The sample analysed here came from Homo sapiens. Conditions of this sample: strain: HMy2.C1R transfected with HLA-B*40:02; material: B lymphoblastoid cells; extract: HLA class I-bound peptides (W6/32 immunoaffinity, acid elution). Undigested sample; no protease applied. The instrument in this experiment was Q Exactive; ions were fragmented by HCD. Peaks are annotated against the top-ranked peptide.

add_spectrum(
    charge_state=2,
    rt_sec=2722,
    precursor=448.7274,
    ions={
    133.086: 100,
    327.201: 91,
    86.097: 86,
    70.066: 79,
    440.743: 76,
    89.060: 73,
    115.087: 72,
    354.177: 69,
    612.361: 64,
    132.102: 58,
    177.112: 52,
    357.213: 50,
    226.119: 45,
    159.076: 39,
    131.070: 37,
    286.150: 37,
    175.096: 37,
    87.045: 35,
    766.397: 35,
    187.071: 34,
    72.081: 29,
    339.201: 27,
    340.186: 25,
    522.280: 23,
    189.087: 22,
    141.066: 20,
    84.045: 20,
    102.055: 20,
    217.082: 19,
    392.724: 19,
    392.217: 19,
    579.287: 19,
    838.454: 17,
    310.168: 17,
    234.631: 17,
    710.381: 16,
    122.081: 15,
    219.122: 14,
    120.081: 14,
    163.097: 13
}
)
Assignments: 70.07: immonium P, 84.05: immonium E-18, 86.10: immonium L/I, 102.06: immonium E, 132.10: y1, 159.08: a2, 187.07: b2, 226.12: internal PGA, 339.20: y3-18, 340.19: y3-17, 354.18: internal QPQ, 357.21: y3, 579.29: internal PGAQPQ, 710.38: y7
Match: GEPGAQPQL [0.85]
PTMs: none
Monoisotopic mass: 895.4399 Da
Share of listed intensity explained: 38%
Cleavages seen: 3 of 8
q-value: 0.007
Species: Homo sapiens
Precursor neutral mass: 895.440 Da